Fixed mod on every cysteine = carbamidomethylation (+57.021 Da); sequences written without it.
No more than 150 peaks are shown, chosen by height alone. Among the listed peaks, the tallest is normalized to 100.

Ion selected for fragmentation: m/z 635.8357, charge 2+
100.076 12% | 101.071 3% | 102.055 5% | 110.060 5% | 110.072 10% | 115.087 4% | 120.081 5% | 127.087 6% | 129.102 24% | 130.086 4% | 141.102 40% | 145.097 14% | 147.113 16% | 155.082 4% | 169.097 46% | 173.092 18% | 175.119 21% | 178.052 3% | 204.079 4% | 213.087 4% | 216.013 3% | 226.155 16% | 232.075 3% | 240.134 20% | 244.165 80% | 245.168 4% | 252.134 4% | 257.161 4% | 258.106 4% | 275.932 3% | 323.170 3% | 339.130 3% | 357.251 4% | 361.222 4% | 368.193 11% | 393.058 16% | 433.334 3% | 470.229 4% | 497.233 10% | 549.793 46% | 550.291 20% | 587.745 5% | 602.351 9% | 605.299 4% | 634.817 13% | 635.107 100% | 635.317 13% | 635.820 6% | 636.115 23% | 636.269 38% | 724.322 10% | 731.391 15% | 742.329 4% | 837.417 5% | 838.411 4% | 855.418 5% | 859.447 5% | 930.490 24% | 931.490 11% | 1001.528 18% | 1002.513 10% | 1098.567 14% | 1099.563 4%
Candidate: ATPAAQESGTIPK
Certainty: very strong
Modified residues: none
Chemical formula: C54H91N15O20
Calculated mass: 1269.6565 Da
Bond coverage: 9 of 12
Taxon: Homo sapiens
Neutral mass: 1269.657 Da
Residues whose order the peaks leave open: A1-T2, S8-T10
Labelled peaks: [(101.07, "imm. Q"), (102.06, "imm. E"), (129.10, "y1-H2O"), (130.09, "y1-NH3"), (141.10, "internal-PA-CO"), (145.10, "a2"), (147.11, "y1"), (155.08, "b2-H2O"), (169.10, "internal-PA"), (173.09, "b2"), (226.16, "y2-H2O"), (240.13, "internal-PAA"), (244.17, "y2"), (245.17, "y2 13C"), (252.13, "b3-H2O"), (258.11, "internal-QE"), (323.17, "b4-H2O"), (357.25, "y3"), (368.19, "internal-PAAQ"), (497.23, "internal-PAAQE"), (549.79, "y11²⁺"), (550.29, "y11²⁺ 13C"), (602.35, "y6"), (731.39, "y7"), (859.45, "y8"), (930.49, "y9"), (931.49, "y9 13C"), (1001.53, "y10"), (1098.57, "y11"), (1099.56, "y11 13C")]

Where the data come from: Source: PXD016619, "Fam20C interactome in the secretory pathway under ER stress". The sample analysed here came from Homo sapiens. Recorded for this sample: strain: HepG2; material: cells; genotype: FLAG-tagged Fam20C overexpression; extract: anti-FLAG immunoprecipitation, in-gel digest. The protease here was trypsin. The peptide ions were fragmented by HCD; the mass spectrometer was Q Exactive.